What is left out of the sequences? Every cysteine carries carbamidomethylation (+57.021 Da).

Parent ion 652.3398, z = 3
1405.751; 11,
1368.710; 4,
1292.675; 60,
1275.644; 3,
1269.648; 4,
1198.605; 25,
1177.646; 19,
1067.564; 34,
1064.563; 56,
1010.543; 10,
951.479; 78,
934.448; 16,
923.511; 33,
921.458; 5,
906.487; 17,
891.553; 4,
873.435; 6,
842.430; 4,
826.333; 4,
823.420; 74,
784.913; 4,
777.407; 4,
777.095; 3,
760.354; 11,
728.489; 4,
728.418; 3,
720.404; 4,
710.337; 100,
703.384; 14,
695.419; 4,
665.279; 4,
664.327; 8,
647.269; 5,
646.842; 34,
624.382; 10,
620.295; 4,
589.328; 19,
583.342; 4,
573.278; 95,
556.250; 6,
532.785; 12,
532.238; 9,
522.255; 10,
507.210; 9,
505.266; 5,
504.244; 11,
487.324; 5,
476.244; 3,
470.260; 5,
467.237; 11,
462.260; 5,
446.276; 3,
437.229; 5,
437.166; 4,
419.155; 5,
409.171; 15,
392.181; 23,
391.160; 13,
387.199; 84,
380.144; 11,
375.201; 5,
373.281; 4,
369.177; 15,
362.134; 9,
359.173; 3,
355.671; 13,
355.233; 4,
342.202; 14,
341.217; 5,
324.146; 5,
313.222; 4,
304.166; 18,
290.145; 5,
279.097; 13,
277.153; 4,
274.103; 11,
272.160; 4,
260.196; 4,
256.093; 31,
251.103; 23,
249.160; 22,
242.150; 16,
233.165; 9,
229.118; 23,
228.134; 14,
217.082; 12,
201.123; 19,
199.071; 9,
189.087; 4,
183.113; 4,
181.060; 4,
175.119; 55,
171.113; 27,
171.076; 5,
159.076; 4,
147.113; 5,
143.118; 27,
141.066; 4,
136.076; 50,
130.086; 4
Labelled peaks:
175.12 → y(1)
290.15 → y(2)
387.20 → y(3)
573.28 → y(4)
710.34 → y(5)
355.67 → y(5)^2+
823.42 → y(6)
951.48 → y(7)
476.24 → y(7)^2+
1064.56 → y(8)
532.79 → y(8)^2+
1177.65 → y(9)
589.33 → y(9)^2+
1292.68 → y(10)
646.84 → y(10)^2+
1405.75 → y(11)
703.38 → y(11)^2+
842.43 → y(13)^2+
921.46 → y(15)^2+
171.11 → b(2)
272.16 → b(3)
784.91 → b(13)^2+
556.25 → y(4)-17
934.45 → y(7)-17
467.24 → y(7)-18^2+
1275.64 → y(10)-17
369.18 → b(4)-18
532.24 → b(5)-18
760.35 → b(7)-18
873.44 → b(8)-18
143.12 → a(2)
141.07 → int GT-18
159.08 → int GT
189.09 → int TD-28
199.07 → int TD-18
201.12 → int ID-28
217.08 → int TD
229.12 → int ID
242.15 → int LQ
249.16 → int YI-28
251.10 → int DY-28
256.09 → int GTD-18
274.10 → int GTD
277.15 → int YI
279.10 → int DY
324.15 → int HW
342.20 → int IDL
355.23 → int LLQ
362.13 → int TDY-18
380.14 → int TDY
392.18 → int DYI
437.17 → int GTDY
437.23 → int IHW
470.26 → int DLLQ
505.27 → int YIDL
507.21 → int DYID
136.08 → immonium Y
ID: LGTDYIDLLQIHWPDR, probability 99%
Mods: none
Calculated monoisotopic mass: 1953.9949 Da
Explained intensity: 78%
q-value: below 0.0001
Source protein: Protein ta (KK1_023418, A0A151T1Q3)
Location: 186-201
Taxon: Cajanus cajan
Stretches of unproven order: D4-Y5

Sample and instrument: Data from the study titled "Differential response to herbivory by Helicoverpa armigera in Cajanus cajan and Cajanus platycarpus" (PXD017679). The sample is from Cajanus cajan. The sample: material: leaf. Peptides were produced with trypsin as the protease. Mass spectrometer: Q Exactive HF.